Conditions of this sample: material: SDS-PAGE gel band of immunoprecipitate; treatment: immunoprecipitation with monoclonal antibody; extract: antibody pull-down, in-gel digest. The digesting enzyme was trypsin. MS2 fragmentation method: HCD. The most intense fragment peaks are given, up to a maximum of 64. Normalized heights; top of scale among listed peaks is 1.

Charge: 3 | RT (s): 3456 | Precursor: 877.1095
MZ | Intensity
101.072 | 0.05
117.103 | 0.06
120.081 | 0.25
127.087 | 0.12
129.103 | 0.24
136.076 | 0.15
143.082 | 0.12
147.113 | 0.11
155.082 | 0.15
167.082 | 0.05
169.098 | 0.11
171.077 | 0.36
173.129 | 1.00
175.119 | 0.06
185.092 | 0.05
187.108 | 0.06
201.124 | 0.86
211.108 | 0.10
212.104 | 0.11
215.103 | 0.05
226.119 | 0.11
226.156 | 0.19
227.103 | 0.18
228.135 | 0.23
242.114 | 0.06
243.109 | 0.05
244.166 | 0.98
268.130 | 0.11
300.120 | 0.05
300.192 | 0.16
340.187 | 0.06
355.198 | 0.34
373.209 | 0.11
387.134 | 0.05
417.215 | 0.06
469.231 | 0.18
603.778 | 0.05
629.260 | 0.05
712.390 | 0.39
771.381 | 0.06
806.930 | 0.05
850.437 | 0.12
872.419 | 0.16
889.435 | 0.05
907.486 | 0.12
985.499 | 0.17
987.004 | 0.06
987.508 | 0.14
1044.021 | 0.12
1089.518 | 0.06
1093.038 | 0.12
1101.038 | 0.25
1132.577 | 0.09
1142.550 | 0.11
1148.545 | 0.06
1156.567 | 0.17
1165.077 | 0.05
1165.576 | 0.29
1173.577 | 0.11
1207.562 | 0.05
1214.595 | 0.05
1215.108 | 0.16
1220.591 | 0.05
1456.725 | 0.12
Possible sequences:
1. SLVQ[Deamidated]NNC[Carbamidomethyl]LSRPNIFLC[Carbamidomethyl]PEIEPK: 0.50
2. SLVQN[Deamidated]NC[Carbamidomethyl]LSRPNIFLC[Carbamidomethyl]PEIEPK: 0.40
Source protein: SWI/SNF complex subunit SMARCC2 (SMARCC2, Q8TAQ2) | Protein positions: 130-151 | Protein's organism: Homo sapiens | Measured neutral mass: 2628.307 Da
Marked peaks (best match): 173.129 is a(2), 244.166 is y(2), 201.124 is b(2), 712.390 is y(6), 355.198 is y(3)-H2O, 1165.576 is y(19) 2+, 120.081 is imm. F, 1101.038 is y(18) 2+, 129.103 is y(1)-H2O, 228.135 is internal NI, 226.156 is y(2)-H2O, 469.231 is internal PEIE, 227.103 is internal PE, 985.499 is y(8), 1156.567 is y(19)-H2O 2+, 1215.108 is y(20) 2+, 300.192 is b(3), 872.419 is y(7), 987.508 is y(16) 2+ iso1, 1044.021 is y(17) 2+, 147.113 is y(1), 1173.577 is b(10), 373.209 is y(3), 212.104 is internal PN, 1132.577 is y(9), 987.004 is y(16) 2+, 187.108 is y(3) 2+, 340.187 is internal PEI, 806.930 is y(13) 2+, 387.134 is internal C[Carbamidomethyl]PE